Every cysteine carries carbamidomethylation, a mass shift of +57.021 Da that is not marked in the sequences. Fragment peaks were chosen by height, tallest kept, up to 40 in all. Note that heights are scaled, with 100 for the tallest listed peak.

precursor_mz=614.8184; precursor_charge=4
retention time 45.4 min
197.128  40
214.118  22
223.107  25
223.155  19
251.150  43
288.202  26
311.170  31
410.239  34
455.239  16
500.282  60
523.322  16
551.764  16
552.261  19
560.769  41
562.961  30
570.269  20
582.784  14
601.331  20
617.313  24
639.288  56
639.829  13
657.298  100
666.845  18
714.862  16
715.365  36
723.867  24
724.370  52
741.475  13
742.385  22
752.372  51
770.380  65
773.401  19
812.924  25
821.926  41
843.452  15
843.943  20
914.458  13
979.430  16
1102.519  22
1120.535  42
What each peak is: none
Putative peptide: unassigned

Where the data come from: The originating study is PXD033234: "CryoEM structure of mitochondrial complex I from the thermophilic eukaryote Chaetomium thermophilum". Sample origin: Thermochaetoides thermophila. Recorded for this sample: material: purified mitochondrial complex I. Enzyme used for proteolysis: trypsin. MS2 spectra: HCD, acquired on Orbitrap Fusion Lumos.